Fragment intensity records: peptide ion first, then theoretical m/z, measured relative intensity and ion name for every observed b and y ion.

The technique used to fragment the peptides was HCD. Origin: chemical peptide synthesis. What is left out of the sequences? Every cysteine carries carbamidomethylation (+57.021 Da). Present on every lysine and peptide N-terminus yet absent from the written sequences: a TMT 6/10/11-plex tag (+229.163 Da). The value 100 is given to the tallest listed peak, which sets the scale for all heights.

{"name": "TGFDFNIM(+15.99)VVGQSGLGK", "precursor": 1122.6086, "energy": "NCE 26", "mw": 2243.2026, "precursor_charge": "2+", "mzs": [331.218, 376.276, 433.297, 535.308, 603.403, 650.335, 690.435, 797.403, 818.493, 875.515, 911.446, 974.583, 1024.530, 1073.652, 1171.566, 1220.687, 1270.634, 1369.702, 1594.882], "intensities": [10.00, 31.01, 30.00, 14.00, 21.00, 100.00, 25.00, 18.01, 10.00, 71.00, 22.00, 31.01, 32.01, 13.00, 14.00, 14.00, 15.00, 24.00, 16.00], "label": ["b1", "y1", "y2", "b3", "y4", "b4", "y5", "b5", "y6", "y7", "b6", "y8", "b7", "y9", "b8", "y10", "b9", "b10", "y13"]}

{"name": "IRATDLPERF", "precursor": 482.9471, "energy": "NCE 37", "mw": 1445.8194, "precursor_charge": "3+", "mzs": [166.086, 226.119, 250.181, 274.645, 285.700, 322.187, 336.224, 343.254, 393.737, 450.279, 451.230, 498.806, 548.283, 563.327, 661.367, 776.394, 786.467, 877.441, 899.551, 948.479], "intensities": [5.00, 1.00, 11.00, 7.00, 1.00, 10.00, 3.00, 5.00, 100.00, 20.00, 3.00, 5.00, 22.00, 11.00, 15.00, 2.00, 3.00, 1.00, 2.00, 2.00], "label": ["y1", "y3^2", "b2^2", "y4^2", "b3^2", "y2", "b4^2", "b1", "b5^2", "b6^2", "y3", "b7^2", "y4", "b8^2", "y5", "y6", "b5", "y7", "b6", "y8"]}

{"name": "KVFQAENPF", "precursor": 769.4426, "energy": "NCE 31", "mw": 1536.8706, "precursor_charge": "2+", "mzs": [263.139, 377.182, 481.315, 516.834, 581.355, 587.428, 638.377, 686.497, 686.903, 833.565, 961.624, 1032.661, 1161.703, 1275.746], "intensities": [56.01, 6.00, 20.00, 17.00, 47.00, 9.00, 100.00, 7.00, 7.00, 6.00, 9.00, 8.00, 14.00, 25.00], "label": ["y2", "y3", "b4^2", "b5^2", "b6^2", "b1", "b7^2", "b2", "b8^2", "b3", "b4", "b5", "b6", "b7"]}

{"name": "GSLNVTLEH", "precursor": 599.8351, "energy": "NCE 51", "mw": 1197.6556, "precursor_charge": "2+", "mzs": [156.077, 285.119, 287.192, 374.224, 487.308, 601.351, 700.419, 801.467], "intensities": [64.99, 2.00, 10.00, 43.99, 38.99, 100.00, 10.00, 2.00], "label": ["y1", "y2", "b1", "b2", "b3", "b4", "b5", "b6"]}

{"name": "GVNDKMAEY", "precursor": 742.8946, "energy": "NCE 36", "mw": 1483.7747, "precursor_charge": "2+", "mzs": [182.081, 287.192, 386.260, 486.798, 500.303, 552.318, 587.836, 615.330, 652.358, 870.459, 972.588, 985.486, 1099.529, 1103.628, 1198.598], "intensities": [2.00, 21.00, 18.01, 28.00, 15.00, 37.01, 37.99, 100.00, 52.00, 43.99, 2.00, 7.00, 12.00, 1.00, 4.00], "label": ["y1", "b1", "b2", "b5^2", "b3", "b6^2", "b7^2", "b4", "b8^2", "y5", "b5", "y6", "y7", "b6", "y8"]}